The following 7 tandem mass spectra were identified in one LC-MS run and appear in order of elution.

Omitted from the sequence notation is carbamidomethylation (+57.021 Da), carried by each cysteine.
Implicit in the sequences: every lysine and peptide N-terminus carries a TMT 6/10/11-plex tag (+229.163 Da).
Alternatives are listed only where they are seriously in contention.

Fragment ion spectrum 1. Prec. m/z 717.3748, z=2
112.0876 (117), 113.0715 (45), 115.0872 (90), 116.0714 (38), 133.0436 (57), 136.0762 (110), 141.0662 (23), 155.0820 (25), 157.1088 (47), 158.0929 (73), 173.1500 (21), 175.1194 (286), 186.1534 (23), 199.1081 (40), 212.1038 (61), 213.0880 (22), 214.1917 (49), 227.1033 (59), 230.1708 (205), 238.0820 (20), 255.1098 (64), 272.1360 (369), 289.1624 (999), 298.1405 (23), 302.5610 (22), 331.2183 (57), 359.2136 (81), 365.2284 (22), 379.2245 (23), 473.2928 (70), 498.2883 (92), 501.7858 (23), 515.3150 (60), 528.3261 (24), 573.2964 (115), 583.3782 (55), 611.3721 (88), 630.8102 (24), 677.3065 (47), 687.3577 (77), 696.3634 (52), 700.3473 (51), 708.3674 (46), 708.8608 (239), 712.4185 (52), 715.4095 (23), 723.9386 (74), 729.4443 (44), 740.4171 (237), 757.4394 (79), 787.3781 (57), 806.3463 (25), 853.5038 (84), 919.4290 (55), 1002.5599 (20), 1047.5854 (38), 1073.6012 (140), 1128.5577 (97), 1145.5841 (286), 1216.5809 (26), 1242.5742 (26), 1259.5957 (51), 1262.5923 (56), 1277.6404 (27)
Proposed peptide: ERLELCDNR
Conf.: 99%
Matched peaks: y1 (175.1194) | y2 (289.1624) | y5 (677.3065) | y6 (806.3463) | y7 (919.4290) | b1 (359.2136) | b2 (515.3150) | b4 (757.4394) | b4++ (379.2245) | b7 (1145.5841) | b7++ (573.2964) | y1-H2O (157.1088) | y1-NH3 (158.0929) | y2-NH3 (272.1360) | b2-NH3 (498.2883) | b3-NH3 (611.3721) | b4-NH3 (740.4171) | b5-NH3 (853.5038) | b7-NH3 (1128.5577) | a1 (331.2183) | a4 (729.4443) | parent-H2O++ (708.3674) | parent-NH3++ (708.8608) | immonium R-NH3 (112.0876) | immonium C(cam) (133.0436) | whole tag (230.1708)

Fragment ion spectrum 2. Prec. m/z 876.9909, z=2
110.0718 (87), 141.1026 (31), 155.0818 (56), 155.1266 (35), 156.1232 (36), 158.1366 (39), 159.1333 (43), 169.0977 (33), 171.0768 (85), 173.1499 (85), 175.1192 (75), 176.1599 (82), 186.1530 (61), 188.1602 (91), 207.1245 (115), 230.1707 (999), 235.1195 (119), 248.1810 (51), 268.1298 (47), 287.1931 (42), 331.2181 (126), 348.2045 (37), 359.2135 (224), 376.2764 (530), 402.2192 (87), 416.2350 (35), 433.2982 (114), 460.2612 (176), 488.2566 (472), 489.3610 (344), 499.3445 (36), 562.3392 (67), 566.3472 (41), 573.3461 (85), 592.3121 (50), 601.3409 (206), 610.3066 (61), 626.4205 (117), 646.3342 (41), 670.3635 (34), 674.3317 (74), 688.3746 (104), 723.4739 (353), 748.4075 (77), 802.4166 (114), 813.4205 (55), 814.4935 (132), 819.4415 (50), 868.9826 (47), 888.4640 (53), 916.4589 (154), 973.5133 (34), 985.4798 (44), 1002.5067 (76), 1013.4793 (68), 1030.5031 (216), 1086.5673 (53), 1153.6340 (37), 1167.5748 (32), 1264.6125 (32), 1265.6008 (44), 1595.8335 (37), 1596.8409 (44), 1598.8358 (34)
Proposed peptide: EEISNNNPHLK
Conf.: 99%
Matched peaks: y1 (376.2764) | y2 (489.3610) | y3 (626.4205) | y4 (723.4739) | b1 (359.2135) | b2 (488.2566) | b3 (601.3409) | b4 (688.3746) | b5 (802.4166) | b6 (916.4589) | b7 (1030.5031) | b9 (1264.6125) | b4-H2O (670.3635) | b7-NH3 (1013.4793) | a1 (331.2181) | a2 (460.2612) | a3 (573.3461) | a6 (888.4640) | a7 (1002.5067) | int(PH-CO) (207.1245) | int(PH) (235.1195) | int(PHL) (348.2045) | immonium H (110.0718) | whole tag (230.1707)

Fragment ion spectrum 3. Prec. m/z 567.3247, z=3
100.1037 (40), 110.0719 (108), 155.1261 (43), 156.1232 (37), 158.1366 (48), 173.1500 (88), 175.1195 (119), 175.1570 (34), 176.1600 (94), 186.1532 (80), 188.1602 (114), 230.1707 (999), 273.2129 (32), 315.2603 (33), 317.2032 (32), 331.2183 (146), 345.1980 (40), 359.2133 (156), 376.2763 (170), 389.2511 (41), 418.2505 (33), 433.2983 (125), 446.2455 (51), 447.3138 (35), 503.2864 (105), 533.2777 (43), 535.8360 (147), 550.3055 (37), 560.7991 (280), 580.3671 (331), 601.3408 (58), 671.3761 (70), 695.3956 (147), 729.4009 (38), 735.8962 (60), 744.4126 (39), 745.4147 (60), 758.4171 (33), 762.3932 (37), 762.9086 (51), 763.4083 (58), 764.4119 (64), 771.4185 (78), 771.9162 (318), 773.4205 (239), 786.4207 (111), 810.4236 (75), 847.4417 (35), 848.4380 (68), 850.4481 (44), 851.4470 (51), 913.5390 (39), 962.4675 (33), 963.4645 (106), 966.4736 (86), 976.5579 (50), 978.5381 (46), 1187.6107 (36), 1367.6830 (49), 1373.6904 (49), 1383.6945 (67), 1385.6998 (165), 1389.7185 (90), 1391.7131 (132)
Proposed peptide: ESSKDDFGK
Conf.: 99%
Matched peaks: y1 (376.2763) | y2 (433.2983) | y3 (580.3671) | y4 (695.3956) | y5 (810.4236) | y8++ (671.3761) | b1 (359.2133) | b2 (446.2455) | b3 (533.2777) | b5++ (503.2864) | b6++ (560.7991) | a1 (331.2183) | a2 (418.2505) | whole tag (230.1707)

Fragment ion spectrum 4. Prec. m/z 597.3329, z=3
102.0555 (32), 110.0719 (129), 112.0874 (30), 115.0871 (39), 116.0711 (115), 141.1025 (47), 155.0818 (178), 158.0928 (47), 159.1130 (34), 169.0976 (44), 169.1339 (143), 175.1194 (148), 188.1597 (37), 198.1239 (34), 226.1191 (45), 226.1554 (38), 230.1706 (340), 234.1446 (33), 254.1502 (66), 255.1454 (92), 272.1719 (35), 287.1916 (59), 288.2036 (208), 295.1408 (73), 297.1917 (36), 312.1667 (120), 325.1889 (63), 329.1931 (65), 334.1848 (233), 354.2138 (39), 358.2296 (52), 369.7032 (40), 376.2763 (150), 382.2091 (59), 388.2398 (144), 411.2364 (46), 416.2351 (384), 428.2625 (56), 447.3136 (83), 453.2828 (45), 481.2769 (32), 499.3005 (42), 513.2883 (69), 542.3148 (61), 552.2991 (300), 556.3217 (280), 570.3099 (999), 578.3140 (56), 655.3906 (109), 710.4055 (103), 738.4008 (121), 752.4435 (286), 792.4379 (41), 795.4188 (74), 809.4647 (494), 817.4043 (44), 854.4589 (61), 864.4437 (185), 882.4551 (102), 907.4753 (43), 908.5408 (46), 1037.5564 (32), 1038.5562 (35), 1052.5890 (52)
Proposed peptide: GEPGPAGSVGPVGAVGPR
Conf.: 99%
Matched peaks: y1 (175.1194) | y2 (272.1719) | y3 (329.1931) | y4 (428.2625) | y5 (499.3005) | y6 (556.3217) | y7 (655.3906) | y8 (752.4435) | y9 (809.4647) | y10 (908.5408) | y12 (1052.5890) | b1 (287.1916) | b2 (416.2351) | b3 (513.2883) | b4 (570.3099) | b6 (738.4008) | b7 (795.4188) | b8 (882.4551) | y1-NH3 (158.0928) | y2-NH3 (255.1454) | y3-NH3 (312.1667) | y4-NH3 (411.2364) | y9-NH3 (792.4379) | b4-H2O (552.2991) | b8-H2O (864.4437) | a2 (388.2398) | a4 (542.3148) | a6 (710.4055) | a8 (854.4589) | int(PA-CO) (141.1025) | int(PG) (155.0818) | int(PA) (169.0976) | int(GPA) (226.1191) | int(VGP) (254.1502) | int(PVGA) (325.1889) | int(PVGAVG) (481.2769) | immonium E (102.0555) | immonium R-NH3 (112.0874) | whole tag (230.1706)

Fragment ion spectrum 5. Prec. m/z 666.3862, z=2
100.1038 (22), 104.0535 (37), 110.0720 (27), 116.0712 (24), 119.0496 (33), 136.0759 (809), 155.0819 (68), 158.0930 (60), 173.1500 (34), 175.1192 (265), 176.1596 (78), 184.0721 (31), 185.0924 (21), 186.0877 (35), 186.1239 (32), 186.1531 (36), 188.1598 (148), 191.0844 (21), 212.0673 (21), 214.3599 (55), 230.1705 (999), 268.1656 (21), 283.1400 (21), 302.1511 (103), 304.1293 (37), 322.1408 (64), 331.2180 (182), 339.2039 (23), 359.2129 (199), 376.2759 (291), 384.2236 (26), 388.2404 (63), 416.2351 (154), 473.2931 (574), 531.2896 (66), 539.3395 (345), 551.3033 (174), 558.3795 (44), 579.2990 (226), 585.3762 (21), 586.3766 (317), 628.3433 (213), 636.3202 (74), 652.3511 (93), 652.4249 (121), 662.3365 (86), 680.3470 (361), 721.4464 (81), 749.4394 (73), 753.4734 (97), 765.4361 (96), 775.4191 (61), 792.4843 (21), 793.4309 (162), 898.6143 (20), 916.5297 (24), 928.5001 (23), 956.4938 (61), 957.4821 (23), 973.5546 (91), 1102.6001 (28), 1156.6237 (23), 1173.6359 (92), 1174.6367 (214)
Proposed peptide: EGYTIYK
Conf.: 99%
Matched peaks: y1 (376.2759) | y2 (539.3395) | y3 (652.4249) | y4 (753.4734) | y5 (916.5297) | y6 (973.5546) | b1 (359.2129) | b2 (416.2351) | b3 (579.2990) | b4 (680.3470) | b5 (793.4309) | b6 (956.4938) | b4-H2O (662.3365) | b5-H2O (775.4191) | a1 (331.2180) | a2 (388.2404) | a3 (551.3033) | a4 (652.3511) | a5 (765.4361) | a6 (928.5001) | int(GYT-H2O) (304.1293) | int(GYT) (322.1408) | immonium Y (136.0759) | whole tag (230.1705)

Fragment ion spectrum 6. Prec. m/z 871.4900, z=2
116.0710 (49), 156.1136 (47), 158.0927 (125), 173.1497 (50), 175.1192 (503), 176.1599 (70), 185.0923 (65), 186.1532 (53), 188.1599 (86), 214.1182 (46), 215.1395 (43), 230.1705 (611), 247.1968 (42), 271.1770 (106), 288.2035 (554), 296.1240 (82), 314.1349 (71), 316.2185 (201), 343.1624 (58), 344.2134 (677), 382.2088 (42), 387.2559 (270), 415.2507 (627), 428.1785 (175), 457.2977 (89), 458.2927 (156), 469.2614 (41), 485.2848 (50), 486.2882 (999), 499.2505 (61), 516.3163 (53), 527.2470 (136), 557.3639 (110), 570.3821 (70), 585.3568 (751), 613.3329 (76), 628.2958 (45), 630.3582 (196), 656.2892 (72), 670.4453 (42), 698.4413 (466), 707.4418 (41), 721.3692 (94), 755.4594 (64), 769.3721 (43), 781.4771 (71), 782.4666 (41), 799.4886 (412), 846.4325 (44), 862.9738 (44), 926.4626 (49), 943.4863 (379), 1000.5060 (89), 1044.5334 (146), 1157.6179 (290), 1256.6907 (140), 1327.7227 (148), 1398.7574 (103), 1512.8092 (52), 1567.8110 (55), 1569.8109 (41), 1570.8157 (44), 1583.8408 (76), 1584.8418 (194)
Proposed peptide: NAAVLTPSENVEIR
Conf.: 99%
Matched peaks: y1 (175.1192) | y2 (288.2035) | y4 (516.3163) | y5 (630.3582) | y7 (846.4325) | y8 (943.4863) | y9 (1044.5334) | y10 (1157.6179) | y11 (1256.6907) | y12 (1327.7227) | y13 (1398.7574) | b1 (344.2134) | b2 (415.2507) | b3 (486.2882) | b4 (585.3568) | b5 (698.4413) | b6 (799.4886) | y1-NH3 (158.0927) | y2-NH3 (271.1770) | y5-NH3 (613.3329) | y8-NH3 (926.4626) | b3-NH3 (469.2614) | b6-H2O (781.4771) | b6-NH3 (782.4666) | a1 (316.2185) | a2 (387.2559) | a3 (458.2927) | a4 (557.3639) | a5 (670.4453) | parent-NH3++ (862.9738) | int(PS) (185.0923) | int(NV) (214.1182) | int(LT) (215.1395) | int(PSE-H2O) (296.1240) | int(PSE) (314.1349) | int(ENV) (343.1624) | int(PSEN) (428.1785) | int(PSENV) (527.2470) | int(PSENVE) (656.2892) | whole tag (230.1705)

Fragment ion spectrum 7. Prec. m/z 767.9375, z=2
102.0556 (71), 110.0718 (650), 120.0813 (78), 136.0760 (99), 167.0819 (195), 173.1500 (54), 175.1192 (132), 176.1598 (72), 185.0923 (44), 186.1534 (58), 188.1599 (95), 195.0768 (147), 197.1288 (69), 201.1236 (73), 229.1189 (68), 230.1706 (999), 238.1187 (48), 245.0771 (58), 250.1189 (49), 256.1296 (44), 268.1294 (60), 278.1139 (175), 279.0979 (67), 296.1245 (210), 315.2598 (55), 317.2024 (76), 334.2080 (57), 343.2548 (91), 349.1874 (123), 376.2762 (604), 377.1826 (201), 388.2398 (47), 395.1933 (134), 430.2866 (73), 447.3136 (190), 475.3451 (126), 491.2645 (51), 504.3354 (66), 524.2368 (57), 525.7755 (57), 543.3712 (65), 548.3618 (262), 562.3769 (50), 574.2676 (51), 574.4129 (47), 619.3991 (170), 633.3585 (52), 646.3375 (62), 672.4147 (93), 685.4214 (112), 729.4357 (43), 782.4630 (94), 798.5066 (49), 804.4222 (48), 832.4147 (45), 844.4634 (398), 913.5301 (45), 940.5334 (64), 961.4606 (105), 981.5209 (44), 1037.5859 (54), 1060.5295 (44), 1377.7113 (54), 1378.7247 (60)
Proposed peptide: SAGSGGWEVVK
Conf.: 90%
Matched peaks: y1 (376.2762) | y2 (475.3451) | y3 (574.4129) | b1 (317.2024) | b2 (388.2398) | b6 (646.3375) | b7 (832.4147) | b8 (961.4606) | b9 (1060.5295) | a7 (804.4222) | immonium E (102.0556) | whole tag (230.1706)

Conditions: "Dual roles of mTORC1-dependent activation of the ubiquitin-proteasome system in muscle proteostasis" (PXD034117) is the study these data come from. The material is from Mus musculus. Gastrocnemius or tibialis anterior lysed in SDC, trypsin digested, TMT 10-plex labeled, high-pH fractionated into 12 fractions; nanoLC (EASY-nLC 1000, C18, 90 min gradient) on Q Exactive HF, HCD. Experimental condition: material: skeletal muscle. For digestion, trypsin was used. Instrument used: Q Exactive HF.